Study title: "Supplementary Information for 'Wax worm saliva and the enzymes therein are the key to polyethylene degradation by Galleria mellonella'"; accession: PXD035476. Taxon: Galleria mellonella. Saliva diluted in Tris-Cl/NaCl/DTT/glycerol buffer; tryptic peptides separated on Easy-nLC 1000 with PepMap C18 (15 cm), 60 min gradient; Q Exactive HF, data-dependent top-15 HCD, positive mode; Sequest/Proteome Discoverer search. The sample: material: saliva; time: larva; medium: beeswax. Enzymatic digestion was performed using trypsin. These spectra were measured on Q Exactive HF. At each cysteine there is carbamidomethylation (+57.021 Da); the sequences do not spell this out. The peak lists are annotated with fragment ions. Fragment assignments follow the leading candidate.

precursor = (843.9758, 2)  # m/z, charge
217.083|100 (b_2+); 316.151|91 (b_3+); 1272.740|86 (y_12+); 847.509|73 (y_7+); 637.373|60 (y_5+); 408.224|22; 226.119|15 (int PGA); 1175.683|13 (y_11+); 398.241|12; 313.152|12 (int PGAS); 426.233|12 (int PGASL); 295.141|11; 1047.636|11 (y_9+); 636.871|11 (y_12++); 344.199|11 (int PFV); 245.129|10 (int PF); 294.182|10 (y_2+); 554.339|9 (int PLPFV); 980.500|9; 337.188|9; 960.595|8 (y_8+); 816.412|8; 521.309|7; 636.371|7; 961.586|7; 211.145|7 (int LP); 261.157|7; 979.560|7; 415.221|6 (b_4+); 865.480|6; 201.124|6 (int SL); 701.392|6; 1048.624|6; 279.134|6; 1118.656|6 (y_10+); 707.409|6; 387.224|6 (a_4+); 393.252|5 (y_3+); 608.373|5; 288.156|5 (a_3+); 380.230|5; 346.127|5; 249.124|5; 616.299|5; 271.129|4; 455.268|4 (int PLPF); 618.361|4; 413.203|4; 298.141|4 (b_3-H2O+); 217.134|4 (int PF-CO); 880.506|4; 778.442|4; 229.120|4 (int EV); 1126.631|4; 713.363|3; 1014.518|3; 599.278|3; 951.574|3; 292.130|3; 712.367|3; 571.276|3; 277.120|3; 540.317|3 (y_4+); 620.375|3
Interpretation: SEVVPGASLPLPFVFK (secure, 99%)
Modified residues: none; Elemental formula: C82H127N17O21; Calculated mass: 1685.9392 Da; From protein: 60S ribosomal protein L4 (LOC113520898, A0A6J1X700); Precursor neutral mass: 1685.937 Da